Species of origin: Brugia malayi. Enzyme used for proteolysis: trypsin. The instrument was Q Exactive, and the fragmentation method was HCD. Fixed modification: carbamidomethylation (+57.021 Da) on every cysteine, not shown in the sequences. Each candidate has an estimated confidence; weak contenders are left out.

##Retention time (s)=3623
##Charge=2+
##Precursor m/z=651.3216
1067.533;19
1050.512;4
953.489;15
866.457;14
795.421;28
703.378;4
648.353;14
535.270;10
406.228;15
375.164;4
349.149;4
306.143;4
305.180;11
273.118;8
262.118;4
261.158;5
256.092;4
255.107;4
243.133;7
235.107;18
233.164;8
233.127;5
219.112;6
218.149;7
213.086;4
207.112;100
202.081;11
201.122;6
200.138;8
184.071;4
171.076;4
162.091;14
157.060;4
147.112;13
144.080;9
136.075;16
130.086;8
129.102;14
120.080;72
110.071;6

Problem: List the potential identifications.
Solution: SFNSAFLETSAK - near certain, 99%

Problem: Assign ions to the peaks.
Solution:
147.112 → y1
218.149 → y2
305.180 → y3
406.228 → y4
535.270 → y5
648.353 → y6
795.421 → y7
866.457 → y8
953.489 → y9
1067.533 → y10
235.107 → b2
349.149 → b3
129.102 → y1-H2O
130.086 → y1-NH3
200.138 → y2-H2O
201.122 → y2-NH3
1050.512 → y10-NH3
207.112 → a2
184.071 → int NS-H2O
202.081 → int NS
219.112 → int AF
233.164 → int FL-CO
243.133 → int LE
255.107 → int NSA-H2O
261.158 → int FL
262.118 → int FN
273.118 → int NSA
306.143 → int SAF
120.080 → imm(F)

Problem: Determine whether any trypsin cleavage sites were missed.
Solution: Zero missed sites.

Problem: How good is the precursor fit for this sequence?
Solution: Referenced to the computed m/z of 651.3222, the error is -1.0 ppm.